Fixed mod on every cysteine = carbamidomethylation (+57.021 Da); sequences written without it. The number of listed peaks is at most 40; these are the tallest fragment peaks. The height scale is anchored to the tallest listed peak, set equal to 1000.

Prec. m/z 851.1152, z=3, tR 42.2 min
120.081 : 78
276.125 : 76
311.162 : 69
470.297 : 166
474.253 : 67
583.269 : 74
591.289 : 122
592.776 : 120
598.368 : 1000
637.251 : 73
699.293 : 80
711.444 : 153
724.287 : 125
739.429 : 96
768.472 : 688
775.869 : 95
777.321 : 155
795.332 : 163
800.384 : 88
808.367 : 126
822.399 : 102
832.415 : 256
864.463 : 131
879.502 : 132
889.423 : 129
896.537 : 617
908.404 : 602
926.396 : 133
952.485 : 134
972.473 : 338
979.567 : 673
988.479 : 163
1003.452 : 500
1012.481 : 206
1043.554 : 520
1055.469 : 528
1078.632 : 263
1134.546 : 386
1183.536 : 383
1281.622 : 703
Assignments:
598.368 → y6
711.444 → y7
768.472 → y8
896.537 → y9
1043.554 → y10
1281.622 → b12
879.502 → y9-NH3
979.567 → y10-CH4SO
1078.632 → y11-CH4SO
637.251 → int PADSEH
120.081 → imm. F
Suggested sequence: ILPADSEHSAIFQVM[+15.9949]QGLPVGGLR
P(correct): 90%
Chemical formula: C113H183N31O34S; Monoisotopic mass: 2550.3264 Da; Precursor error: -1.0 ppm; Cleavages seen: 6 of 23; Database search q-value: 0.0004; Source protein: 1-deoxy-D-xylulose-5-phosphate reductoisomerase (PPAR00522_LOCUS13279, A0A7S0YID7); Protein positions: 199-222; Precursor neutral mass: 2550.324 Da; Residues the ladder does not order: I1-F12, Q13-V14, P19-R24

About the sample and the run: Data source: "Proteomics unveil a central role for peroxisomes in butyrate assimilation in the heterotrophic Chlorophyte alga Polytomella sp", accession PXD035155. organism=Polytomella sp. SAG 198.80. Experimental condition: strain: SAG 198.80; material: cells; medium: HBP medium with butyrate (1 gC/L); time: exponential growth phase. Protease: trypsin. The mass spectrometer used for acquisition was Q Exactive HF.